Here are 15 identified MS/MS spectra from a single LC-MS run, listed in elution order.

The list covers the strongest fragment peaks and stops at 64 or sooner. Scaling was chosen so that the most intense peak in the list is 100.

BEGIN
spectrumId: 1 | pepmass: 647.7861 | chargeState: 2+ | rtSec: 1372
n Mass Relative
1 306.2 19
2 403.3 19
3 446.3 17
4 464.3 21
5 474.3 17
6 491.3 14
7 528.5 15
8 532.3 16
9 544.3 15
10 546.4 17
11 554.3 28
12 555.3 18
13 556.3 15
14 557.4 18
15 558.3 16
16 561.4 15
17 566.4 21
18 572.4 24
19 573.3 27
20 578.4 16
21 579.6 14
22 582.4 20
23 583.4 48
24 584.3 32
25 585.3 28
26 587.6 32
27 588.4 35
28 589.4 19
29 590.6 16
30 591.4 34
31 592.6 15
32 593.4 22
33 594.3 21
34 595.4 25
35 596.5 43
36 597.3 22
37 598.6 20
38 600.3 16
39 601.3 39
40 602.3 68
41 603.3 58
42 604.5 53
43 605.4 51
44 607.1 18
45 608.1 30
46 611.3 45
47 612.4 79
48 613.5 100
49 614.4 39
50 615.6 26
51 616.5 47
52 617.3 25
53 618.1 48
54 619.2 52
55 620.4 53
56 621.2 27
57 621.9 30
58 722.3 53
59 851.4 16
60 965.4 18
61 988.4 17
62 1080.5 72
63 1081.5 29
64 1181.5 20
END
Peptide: ITDNEEETSEK
Match confidence: 90%
Chemical formula: C51H83N13O26; Calculated mass: 1293.5572 Da; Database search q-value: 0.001
Peak annotations:
446.3: y4-18
464.3: y4
573.3: b5
591.4: y10^2
593.4: y5
722.3: y6
851.4: y7
965.4: y8
1080.5: y9
1081.5: y9 iso1
1181.5: y10

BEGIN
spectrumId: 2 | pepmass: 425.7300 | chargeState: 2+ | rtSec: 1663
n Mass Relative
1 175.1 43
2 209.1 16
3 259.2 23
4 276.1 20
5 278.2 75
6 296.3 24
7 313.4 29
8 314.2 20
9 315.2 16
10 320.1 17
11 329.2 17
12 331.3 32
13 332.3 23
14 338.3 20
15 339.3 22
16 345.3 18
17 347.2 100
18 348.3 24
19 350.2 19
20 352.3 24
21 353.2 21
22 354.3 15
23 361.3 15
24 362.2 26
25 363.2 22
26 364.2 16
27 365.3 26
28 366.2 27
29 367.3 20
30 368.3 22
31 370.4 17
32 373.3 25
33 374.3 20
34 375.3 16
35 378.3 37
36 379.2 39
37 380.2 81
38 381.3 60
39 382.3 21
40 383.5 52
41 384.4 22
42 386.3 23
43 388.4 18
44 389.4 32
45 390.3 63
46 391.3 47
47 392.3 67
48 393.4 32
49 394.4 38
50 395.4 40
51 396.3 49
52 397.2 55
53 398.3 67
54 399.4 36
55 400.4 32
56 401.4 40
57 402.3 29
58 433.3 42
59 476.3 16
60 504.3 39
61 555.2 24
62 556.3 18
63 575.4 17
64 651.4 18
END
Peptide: [-17.0265]-QLAHAATR
Match confidence: 99%
Chemical formula: C36H59N13O11; Calculated mass: 849.4457 Da; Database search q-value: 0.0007
Peak annotations:
175.1: y1
259.2: y2-17
276.1: y2
278.2: y5^2 or b3-18
296.3: b3
347.2: y3
370.4: y7^2
433.3: b4
504.3: b5
555.2: y5
575.4: b6

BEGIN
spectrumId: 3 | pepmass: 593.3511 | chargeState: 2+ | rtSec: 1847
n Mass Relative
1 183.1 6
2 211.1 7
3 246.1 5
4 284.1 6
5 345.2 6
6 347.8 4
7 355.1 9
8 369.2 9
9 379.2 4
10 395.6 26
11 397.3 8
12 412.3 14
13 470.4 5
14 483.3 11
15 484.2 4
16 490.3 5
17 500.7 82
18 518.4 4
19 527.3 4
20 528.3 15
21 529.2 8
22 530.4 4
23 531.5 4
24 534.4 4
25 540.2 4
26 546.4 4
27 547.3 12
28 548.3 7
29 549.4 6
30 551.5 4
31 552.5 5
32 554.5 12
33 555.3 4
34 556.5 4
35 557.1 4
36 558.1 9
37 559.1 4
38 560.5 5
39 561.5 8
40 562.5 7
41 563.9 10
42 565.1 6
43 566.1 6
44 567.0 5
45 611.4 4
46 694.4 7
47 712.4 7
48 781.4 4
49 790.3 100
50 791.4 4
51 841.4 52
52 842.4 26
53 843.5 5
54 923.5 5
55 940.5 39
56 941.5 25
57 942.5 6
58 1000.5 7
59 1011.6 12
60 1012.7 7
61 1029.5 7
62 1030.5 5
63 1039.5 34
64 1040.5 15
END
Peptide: RVQVAGTEVVK
Match confidence: 99%
Chemical formula: C51H92N16O16; Calculated mass: 1184.6877 Da; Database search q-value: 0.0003
Peak annotations:
246.1: y2
345.2: y3
412.3: b8-18^2
483.3: b4
484.2: b4 iso1
611.4: b6
694.4: b7-18
712.4: b7
841.4: b8
842.4: b8 iso1
923.5: b9-17
940.5: b9
941.5: b9 iso1
1011.6: y10-18 or a10
1029.5: y10
1030.5: y10 iso1
1039.5: b10
1040.5: b10 iso1

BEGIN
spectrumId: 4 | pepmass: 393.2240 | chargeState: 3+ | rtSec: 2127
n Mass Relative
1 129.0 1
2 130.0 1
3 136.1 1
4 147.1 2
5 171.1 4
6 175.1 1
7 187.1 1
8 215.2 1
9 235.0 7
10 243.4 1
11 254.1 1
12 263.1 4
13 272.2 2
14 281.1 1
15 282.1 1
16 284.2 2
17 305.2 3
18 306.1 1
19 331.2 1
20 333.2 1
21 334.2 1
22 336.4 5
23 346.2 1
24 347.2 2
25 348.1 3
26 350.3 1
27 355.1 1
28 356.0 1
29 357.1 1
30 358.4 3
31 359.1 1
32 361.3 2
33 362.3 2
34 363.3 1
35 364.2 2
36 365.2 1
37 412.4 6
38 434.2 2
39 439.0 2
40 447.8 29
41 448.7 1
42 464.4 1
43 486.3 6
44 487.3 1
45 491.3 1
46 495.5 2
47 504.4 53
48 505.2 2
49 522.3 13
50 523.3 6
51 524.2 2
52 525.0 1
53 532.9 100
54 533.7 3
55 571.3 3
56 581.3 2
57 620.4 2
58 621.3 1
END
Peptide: LGLANKFEGTK
Match confidence: 99%
Chemical formula: C53H88N14O16; Calculated mass: 1176.6503 Da; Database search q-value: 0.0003
Peak annotations:
171.1: b2
235.0: b5^2
305.2: y3
412.4: y7^2
434.2: y4
447.8: y8^2
504.4: y9^2
532.9: y10^2
581.3: y5

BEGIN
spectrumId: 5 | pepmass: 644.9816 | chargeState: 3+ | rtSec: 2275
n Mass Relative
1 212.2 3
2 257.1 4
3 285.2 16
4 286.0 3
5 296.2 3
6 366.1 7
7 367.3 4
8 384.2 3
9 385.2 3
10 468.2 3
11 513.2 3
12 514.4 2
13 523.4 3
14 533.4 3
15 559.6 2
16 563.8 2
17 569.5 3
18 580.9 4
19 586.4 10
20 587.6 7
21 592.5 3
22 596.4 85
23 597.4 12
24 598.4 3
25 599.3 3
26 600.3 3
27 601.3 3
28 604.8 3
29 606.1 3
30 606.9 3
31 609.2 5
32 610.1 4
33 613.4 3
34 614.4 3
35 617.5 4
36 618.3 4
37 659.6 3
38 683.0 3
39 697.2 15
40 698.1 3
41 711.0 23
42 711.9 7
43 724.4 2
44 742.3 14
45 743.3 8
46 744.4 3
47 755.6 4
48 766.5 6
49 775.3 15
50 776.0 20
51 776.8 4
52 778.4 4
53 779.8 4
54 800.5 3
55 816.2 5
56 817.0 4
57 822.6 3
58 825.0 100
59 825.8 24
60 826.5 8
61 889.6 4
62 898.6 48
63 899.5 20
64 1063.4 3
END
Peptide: HFVEGGDYGNRDALINR
Match confidence: 99%
Chemical formula: C83H125N27O27; Calculated mass: 1931.9238 Da; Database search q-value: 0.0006
Peak annotations:
285.2: b2
513.2: b4
586.4: y5
596.4: y10^2
711.0: y13^2
742.3: b7
743.3: b7 iso1
775.3: y14^2
825.0: y15^2
898.6: y16^2

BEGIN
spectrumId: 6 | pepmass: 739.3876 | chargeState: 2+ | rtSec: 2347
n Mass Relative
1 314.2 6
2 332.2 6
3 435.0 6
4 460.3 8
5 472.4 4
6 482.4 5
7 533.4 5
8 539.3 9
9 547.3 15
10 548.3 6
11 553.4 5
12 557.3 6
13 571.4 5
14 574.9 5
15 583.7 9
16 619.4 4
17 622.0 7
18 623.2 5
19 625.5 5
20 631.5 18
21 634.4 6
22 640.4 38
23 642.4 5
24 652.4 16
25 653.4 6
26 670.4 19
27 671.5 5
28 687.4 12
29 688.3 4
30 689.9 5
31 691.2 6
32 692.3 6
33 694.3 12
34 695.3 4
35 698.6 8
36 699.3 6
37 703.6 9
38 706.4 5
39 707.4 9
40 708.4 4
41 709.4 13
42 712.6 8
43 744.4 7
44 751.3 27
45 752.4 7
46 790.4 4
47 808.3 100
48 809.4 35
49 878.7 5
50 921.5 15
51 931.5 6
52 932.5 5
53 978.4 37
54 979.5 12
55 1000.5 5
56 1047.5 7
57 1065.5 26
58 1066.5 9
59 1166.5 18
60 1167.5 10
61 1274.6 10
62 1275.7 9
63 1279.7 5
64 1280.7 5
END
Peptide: VVLTSGLGGM[+15.9949]SGAQGK
Match confidence: 99%
Chemical formula: C61H108N18O22S; Calculated mass: 1476.7606 Da; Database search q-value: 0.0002
Peak annotations:
314.2: y3-18
332.2: y3
460.3: y5
472.4: a5
482.4: b5-18
533.4: y12^2
539.3: b6-18
547.3: y6
548.3: y6 iso1
557.3: b6
583.7: y13^2
631.5: y14-18^2
640.4: y14^2
642.4: a7
652.4: b7-18
670.4: b7
671.5: b7 iso1
689.9: y15^2
694.3: y7
695.3: y7 iso1
709.4: b8-18
751.3: y8
752.4: y8 iso1
790.4: y9-18
808.3: y9
809.4: y9 iso1
921.5: y10
931.5: b10
978.4: y11
979.5: y11 iso1
1000.5: b11-18
1065.5: y12
1066.5: y12 iso1
1166.5: y13
1167.5: y13 iso1
1274.6: b14
1275.7: b14 iso1
1279.7: y14
1280.7: y14 iso1

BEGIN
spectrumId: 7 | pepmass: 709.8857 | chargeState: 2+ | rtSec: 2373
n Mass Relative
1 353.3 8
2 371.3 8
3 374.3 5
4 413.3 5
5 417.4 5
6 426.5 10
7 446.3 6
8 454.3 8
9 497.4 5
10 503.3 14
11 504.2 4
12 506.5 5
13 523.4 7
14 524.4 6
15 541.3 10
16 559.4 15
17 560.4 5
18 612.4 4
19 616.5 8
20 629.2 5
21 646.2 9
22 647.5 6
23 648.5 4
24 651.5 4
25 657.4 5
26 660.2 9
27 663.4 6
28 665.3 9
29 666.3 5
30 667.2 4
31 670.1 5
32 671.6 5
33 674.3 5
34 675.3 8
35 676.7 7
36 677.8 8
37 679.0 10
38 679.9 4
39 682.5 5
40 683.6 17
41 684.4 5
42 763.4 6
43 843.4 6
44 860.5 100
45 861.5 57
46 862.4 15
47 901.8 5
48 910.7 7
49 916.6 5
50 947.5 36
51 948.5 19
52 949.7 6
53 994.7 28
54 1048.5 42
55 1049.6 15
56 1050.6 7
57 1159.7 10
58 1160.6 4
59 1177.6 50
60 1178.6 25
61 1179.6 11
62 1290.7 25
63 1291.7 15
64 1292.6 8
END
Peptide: KLETSPFIEQAR
Match confidence: 99%
Chemical formula: C63H103N17O20; Calculated mass: 1417.7565 Da; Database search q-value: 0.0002
Peak annotations:
353.3: b3-18
371.3: b3
374.3: y3
454.3: b4-18
503.3: y4
504.2: y4 iso1
541.3: b5-18
559.4: b5
560.4: b5 iso1
616.5: y5
763.4: y6
843.4: y7-17
860.5: y7
861.5: y7 iso1
916.6: b8
947.5: y8
948.5: y8 iso1
1048.5: y9
1049.6: y9 iso1
1159.7: y10-18
1177.6: y10
1178.6: y10 iso1
1290.7: y11
1291.7: y11 iso1

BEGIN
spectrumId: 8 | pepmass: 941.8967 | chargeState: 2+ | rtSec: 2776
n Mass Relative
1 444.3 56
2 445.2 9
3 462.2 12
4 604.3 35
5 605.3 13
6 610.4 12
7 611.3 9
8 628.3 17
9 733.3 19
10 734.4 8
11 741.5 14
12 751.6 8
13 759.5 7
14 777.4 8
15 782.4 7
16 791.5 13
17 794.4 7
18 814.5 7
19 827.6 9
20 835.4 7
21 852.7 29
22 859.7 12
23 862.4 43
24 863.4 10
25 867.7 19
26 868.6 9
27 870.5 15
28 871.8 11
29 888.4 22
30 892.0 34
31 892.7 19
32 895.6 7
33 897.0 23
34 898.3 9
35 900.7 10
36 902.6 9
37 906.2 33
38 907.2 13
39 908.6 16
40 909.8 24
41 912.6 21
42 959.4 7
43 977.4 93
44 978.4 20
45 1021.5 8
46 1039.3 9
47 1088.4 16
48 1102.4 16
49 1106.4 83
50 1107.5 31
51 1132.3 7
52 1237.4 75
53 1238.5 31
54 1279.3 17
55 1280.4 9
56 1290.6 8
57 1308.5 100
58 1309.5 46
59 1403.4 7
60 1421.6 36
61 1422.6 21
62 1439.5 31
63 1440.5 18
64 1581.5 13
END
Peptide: STIC[+57.0215]IAMEDEEC[+57.0215]PEAK
Match confidence: 99%
Chemical formula: C75H123N19O31S3; Calculated mass: 1881.7795 Da; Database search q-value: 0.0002
Peak annotations:
444.3: y4
445.2: y4 iso1
462.2: b4
604.3: y5
605.3: y5 iso1
610.4: y10-18^2
628.3: b6-18
733.3: y6
734.4: y6 iso1
759.5: b7-18
777.4: b7
782.4: y13-18^2
791.5: y13^2
862.4: y7
863.4: y7 iso1
888.4: b8-18
898.3: y15^2
959.4: y8-18
977.4: y8
978.4: y8 iso1
1021.5: b9
1088.4: y9-18
1106.4: y9
1107.5: y9 iso1
1237.4: y10
1238.5: y10 iso1
1290.6: y11-18
1308.5: y11
1309.5: y11 iso1
1403.4: y12-18
1421.6: y12
1422.6: y12 iso1
1439.5: b12
1440.5: b12 iso1
1581.5: y13

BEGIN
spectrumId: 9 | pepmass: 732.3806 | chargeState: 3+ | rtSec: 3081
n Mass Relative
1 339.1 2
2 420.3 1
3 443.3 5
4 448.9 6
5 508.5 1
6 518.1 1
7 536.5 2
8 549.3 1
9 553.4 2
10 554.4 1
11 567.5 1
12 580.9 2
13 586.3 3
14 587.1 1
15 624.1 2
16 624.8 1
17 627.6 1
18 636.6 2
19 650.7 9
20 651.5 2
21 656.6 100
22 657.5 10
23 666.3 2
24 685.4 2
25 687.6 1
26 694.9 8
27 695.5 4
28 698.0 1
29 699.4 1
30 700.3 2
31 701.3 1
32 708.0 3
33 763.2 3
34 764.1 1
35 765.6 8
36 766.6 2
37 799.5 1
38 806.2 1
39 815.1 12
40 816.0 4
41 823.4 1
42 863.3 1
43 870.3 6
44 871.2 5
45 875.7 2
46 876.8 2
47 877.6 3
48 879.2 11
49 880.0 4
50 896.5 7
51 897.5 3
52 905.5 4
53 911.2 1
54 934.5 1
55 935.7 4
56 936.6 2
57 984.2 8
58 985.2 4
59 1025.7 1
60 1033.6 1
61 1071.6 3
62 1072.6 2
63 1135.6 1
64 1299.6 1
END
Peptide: IDPLQVDHLMHPNIEPGAAK
Match confidence: 99%
Chemical formula: C97H155N27O29S; Calculated mass: 2194.1205 Da; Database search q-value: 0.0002
Peak annotations:
443.3: y5
448.9: y9^2
650.7: b11^2 or y18-18^3
656.6: y18^3
666.3: b6
694.9: y19^3
708.0: y13^2
765.6: y14^2
815.1: y15^2
879.2: y16^2
896.5: y9
897.5: y9 iso1
935.7: y17^2
984.2: y18^2

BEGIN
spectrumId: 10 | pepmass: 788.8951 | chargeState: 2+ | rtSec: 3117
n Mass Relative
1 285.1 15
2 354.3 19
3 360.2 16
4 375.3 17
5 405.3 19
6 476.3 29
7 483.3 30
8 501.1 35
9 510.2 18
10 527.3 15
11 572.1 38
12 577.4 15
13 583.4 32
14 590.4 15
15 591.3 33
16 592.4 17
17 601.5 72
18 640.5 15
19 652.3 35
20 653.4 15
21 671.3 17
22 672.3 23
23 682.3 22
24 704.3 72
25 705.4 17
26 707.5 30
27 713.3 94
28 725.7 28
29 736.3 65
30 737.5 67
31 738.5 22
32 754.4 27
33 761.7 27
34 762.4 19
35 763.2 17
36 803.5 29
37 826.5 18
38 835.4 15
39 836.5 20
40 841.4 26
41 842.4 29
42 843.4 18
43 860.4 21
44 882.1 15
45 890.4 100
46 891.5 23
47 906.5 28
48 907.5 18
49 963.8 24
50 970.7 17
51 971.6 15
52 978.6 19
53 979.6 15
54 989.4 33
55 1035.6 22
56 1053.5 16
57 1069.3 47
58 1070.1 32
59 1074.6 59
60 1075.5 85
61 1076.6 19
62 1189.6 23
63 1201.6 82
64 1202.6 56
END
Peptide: SPGFNPAAVPYTPMK
Match confidence: 90%
Chemical formula: C73H109N17O20S; Calculated mass: 1575.7755 Da; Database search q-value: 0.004
Peak annotations:
375.3: y3
476.3: y4
671.3: b7
736.3: y6
835.4: y7
841.4: b9
906.5: y8
907.5: y8 iso1
1074.6: y10

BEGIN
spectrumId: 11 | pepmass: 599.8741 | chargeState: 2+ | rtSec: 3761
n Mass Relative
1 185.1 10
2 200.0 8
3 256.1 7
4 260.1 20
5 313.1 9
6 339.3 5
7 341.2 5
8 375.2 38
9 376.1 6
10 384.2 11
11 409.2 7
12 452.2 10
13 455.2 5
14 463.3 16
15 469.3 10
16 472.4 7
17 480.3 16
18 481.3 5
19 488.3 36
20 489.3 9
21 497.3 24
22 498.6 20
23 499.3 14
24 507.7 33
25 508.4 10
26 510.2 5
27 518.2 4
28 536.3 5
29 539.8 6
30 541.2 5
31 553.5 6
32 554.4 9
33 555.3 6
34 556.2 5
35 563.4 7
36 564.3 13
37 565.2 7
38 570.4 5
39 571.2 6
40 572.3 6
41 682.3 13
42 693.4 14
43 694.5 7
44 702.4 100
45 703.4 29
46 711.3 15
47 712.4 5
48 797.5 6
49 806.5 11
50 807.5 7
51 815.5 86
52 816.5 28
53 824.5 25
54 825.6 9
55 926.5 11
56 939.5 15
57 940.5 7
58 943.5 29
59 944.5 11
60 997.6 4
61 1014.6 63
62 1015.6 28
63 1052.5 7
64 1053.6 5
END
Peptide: ALAQLTLLDLK
Match confidence: 99%
Chemical formula: C55H99N13O16; Calculated mass: 1197.7333 Da; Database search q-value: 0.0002
Peak annotations:
185.1: b2
256.1: b3
260.1: y2
375.2: y3
376.1: y3 iso1
384.2: b4
469.3: a5
472.4: y8^2
480.3: b5-17
481.3: b5-17 iso1
488.3: y4
489.3: y4 iso1
497.3: b5
507.7: y9^2
564.3: y10^2
693.4: b7-18
702.4: y6
703.4: y6 iso1
711.3: b7
712.4: b7 iso1
797.5: y7-18
806.5: b8-18
815.5: y7
816.5: y7 iso1
824.5: b8
825.6: b8 iso1
926.5: y8-17
939.5: b9
940.5: b9 iso1
943.5: y8
944.5: y8 iso1
997.6: y9-17
1014.6: y9
1015.6: y9 iso1
1052.5: b10
1053.6: b10 iso1

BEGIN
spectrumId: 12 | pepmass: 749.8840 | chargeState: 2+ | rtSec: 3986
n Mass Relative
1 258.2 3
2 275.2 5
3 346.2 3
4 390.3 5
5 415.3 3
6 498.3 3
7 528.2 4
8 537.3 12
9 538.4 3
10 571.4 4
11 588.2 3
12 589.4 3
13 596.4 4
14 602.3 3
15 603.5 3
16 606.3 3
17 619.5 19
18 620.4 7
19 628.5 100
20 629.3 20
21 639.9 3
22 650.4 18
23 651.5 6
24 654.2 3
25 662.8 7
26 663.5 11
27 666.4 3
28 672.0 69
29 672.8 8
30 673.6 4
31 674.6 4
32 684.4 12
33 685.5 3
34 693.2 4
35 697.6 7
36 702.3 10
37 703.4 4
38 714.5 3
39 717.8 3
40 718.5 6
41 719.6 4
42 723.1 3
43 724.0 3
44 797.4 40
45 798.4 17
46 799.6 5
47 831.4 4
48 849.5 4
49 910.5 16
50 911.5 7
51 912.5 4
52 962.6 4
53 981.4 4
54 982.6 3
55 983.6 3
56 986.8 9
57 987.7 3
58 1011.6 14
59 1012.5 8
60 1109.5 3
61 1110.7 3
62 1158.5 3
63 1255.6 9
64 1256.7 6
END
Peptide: GVSPFTLFLM[+15.9949]DQK
Match confidence: 99%
Chemical formula: C69H107N15O20S; Calculated mass: 1497.7538 Da; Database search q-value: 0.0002
Peak annotations:
258.2: y2-17
275.2: y2
390.3: y3
537.3: y4
538.4: y4 iso1
571.4: b6-18
589.4: b6
619.5: y10-18^2
628.5: y10^2
650.4: y5
651.5: y5 iso1
672.0: y11^2
684.4: b7-18
685.5: b7-18 iso1
702.3: b7
703.4: b7 iso1
797.4: y6
798.4: y6 iso1
831.4: b8-18
849.5: b8
910.5: y7
911.5: y7 iso1
962.6: b9
1011.6: y8
1012.5: y8 iso1
1109.5: b10
1255.6: y10
1256.7: y10 iso1

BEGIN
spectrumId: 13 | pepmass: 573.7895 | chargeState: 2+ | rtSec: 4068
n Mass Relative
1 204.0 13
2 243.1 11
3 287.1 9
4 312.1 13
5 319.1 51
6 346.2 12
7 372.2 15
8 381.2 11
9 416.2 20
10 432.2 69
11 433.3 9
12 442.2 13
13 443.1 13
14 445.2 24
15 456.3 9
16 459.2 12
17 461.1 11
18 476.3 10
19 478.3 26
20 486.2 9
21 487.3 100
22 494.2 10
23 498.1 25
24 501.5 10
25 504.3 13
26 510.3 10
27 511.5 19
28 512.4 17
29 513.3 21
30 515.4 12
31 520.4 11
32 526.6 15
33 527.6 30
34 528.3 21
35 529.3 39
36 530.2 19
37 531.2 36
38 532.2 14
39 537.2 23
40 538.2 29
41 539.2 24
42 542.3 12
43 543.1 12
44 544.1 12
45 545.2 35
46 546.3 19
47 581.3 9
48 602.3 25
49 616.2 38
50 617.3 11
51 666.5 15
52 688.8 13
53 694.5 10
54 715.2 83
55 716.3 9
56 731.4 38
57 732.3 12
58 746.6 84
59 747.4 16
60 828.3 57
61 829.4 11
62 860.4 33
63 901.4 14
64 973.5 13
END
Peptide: [+42.0106]-MLEEAVLDGK
Match confidence: 99%
Chemical formula: C49H83N11O18S; Calculated mass: 1145.5638 Da; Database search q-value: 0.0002
Peak annotations:
204.0: y2
287.1: b2
319.1: y3
416.2: b3
432.2: y4
433.3: y4 iso1
487.3: y9^2
513.3: y5-18
531.2: y5
532.2: y5 iso1
545.2: b4
602.3: y6
616.2: b5
617.3: b5 iso1
715.2: b6
716.3: b6 iso1
731.4: y7
732.3: y7 iso1
828.3: b7
829.4: b7 iso1
860.4: y8
973.5: y9

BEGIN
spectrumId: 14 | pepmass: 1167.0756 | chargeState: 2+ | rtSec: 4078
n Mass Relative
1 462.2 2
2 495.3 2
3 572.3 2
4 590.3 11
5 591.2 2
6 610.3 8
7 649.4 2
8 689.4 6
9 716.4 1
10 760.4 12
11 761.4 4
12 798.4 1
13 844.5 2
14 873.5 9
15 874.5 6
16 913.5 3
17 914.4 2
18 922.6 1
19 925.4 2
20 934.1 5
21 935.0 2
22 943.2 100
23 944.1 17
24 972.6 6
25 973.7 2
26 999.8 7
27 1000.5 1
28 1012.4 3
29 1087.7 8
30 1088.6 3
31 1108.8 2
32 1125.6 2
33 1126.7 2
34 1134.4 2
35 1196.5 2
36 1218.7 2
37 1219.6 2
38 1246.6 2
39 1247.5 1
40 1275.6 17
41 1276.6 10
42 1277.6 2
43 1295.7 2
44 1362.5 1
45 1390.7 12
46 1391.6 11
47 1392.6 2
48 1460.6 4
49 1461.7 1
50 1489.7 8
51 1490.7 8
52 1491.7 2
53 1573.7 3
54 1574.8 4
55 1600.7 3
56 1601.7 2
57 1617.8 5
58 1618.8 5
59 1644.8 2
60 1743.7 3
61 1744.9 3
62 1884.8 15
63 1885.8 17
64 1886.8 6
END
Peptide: GDYIPGLQVDGMDVLAVQEGTR
Match confidence: 99%
Chemical formula: C100H161N27O35S; Calculated mass: 2332.1369 Da; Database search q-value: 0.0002
Peak annotations:
462.2: y4
590.3: y5
591.2: y5 iso1
610.3: y11^2
689.4: y6
716.4: b7
760.4: y7
761.4: y7 iso1
873.5: y8
874.5: y8 iso1
934.1: y18-18^2
943.2: y18^2
972.6: y9
973.7: y9 iso1
999.8: y19^2
1087.7: y10
1088.6: y10 iso1
1218.7: y11
1275.6: y12
1276.6: y12 iso1
1390.7: y13
1391.6: y13 iso1
1460.6: b14
1461.7: b14 iso1
1489.7: y14
1490.7: y14 iso1
1573.7: b15
1600.7: y15-17
1601.7: y15-17 iso1
1617.8: y15
1618.8: y15 iso1
1644.8: b16
1743.7: b17
1884.8: y18
1885.8: y18 iso1

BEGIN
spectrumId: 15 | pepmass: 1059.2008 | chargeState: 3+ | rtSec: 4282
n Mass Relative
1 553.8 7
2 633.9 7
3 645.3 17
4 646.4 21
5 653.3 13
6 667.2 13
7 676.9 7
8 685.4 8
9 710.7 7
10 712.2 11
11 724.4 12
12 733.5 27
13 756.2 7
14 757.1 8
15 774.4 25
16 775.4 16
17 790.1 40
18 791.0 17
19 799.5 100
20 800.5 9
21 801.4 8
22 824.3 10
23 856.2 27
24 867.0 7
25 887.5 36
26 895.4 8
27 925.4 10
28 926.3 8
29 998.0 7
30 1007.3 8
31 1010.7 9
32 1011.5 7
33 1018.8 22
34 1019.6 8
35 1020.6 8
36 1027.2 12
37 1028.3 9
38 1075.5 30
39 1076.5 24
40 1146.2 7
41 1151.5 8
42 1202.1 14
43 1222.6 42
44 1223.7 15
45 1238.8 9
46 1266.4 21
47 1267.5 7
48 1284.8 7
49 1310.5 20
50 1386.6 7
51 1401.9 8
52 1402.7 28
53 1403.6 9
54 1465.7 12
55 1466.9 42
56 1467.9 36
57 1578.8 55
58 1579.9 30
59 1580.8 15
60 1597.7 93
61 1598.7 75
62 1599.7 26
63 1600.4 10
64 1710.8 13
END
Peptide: AKVEPAAVQTELDIIPDYFGMIESGQEPK
Match confidence: 90%
Chemical formula: C142H223N33O47S; Calculated mass: 3174.5795 Da; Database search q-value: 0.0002
Peak annotations:
645.3: y6
676.9: b13^2
724.4: b14-18^2
733.5: b14^2
774.4: y7
775.4: y7 iso1
790.1: b15^2
799.5: y14^2
856.2: y15^2
887.5: y8
1075.5: y10
1076.5: y10 iso1
1202.1: b22^2
1222.6: y11
1223.7: y11 iso1
1266.4: b23^2
1465.7: b14
1466.9: b27^2
1578.8: b15
1579.9: b15 iso1
1597.7: y14
1598.7: y14 iso1
1710.8: y15

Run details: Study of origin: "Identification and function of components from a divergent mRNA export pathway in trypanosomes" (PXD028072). Sample species: Trypanosoma cruzi Dm28c. Affinity-purified proteins were run into 4–12% NuPAGE gel, silver-stained, excised and digested in-gel with trypsin; peptides were analysed by nano LC-MS/MS on C18 with an Orbitrap (data-dependent CID). The sample: strain: Dm28c; genotype: wild type. Protein digestion was performed with trypsin. The instrument in this experiment was LTQ Orbitrap XL ETD. Fragment masses are of low resolution, good to about 0.5 m/z.